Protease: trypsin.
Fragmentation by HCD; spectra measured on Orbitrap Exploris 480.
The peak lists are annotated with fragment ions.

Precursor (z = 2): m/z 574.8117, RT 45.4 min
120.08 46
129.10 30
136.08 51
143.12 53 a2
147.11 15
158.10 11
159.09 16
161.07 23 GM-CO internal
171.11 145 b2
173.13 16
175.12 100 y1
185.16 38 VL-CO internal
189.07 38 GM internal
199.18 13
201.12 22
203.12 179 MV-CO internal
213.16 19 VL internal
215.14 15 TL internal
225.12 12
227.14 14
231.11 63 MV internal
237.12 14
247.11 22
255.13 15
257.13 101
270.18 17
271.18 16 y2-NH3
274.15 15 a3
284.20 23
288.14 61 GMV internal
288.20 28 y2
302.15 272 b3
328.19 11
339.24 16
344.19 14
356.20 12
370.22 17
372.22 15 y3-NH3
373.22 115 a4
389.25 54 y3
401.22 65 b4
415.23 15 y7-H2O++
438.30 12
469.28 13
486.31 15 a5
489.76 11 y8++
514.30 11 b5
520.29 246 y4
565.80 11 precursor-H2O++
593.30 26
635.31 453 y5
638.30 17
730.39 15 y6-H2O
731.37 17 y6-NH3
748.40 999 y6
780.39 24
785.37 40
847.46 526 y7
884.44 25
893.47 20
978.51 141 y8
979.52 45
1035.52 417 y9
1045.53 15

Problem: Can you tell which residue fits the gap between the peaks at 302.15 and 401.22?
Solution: gap=99.07; residue=valine (V); residue mass=99.07

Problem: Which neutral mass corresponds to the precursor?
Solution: The m/z less the proton mass (1.00728), all multiplied by 2, is 1147.609 Da.

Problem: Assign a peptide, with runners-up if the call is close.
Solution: LGMVLDMTLR [0.99]

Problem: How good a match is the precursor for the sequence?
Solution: Theory gives m/z 574.8119; the error is then -0.4 ppm.

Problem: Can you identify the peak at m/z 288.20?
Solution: For m/z 288.20, the assignment is y2: the last 2 residues (LR), charge 1+.

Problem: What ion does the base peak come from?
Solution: Peak m/z 748.40 -> y6: the last 6 residues (LDMTLR), charge 1+.

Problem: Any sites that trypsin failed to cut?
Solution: Zero.